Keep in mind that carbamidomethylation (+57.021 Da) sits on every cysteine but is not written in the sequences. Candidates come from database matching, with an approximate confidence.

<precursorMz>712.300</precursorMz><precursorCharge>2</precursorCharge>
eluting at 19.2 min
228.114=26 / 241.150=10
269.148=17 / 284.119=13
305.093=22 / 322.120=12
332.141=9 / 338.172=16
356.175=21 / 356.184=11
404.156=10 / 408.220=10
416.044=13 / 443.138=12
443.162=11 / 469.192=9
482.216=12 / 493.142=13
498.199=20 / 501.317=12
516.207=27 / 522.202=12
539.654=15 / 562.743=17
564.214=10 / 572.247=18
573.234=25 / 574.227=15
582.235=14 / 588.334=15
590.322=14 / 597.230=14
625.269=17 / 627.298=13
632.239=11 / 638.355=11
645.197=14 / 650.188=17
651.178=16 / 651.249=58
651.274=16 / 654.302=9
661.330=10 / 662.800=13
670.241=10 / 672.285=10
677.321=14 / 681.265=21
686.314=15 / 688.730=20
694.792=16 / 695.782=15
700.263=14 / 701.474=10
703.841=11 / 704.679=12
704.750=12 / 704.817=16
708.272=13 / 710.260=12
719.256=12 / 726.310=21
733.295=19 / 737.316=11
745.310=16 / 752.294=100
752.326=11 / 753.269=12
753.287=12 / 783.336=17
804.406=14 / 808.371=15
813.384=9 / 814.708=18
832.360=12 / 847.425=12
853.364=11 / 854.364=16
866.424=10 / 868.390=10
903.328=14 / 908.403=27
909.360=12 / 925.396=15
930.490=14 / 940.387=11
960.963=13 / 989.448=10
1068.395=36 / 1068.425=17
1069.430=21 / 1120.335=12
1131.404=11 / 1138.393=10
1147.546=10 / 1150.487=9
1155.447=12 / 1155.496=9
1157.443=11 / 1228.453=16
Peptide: [Delta:H(2)C(2)]-LESCGVTSDNCR - 90%
Modifications: an acetaldehyde adduct on the N-terminus; Calculated monoisotopic mass: 1422.5868 Da
Ion assignments: a2 (241.15), b2 (269.15), b3-H2O (338.17), b3 (356.18), internal-SCGV (404.16), b4-H2O (498.20), b4 (516.21), y4 (564.21), b5 (573.23), y5 (651.25), b6-H2O (654.30), y6 (752.29), y8 (908.40), y9 (1068.43), y9 13C (1069.43), y10 (1155.45)

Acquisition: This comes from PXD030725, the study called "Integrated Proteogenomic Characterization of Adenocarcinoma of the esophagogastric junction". The sample material stems from Homo sapiens. The digestion used trypsin. Instrument = autoflex.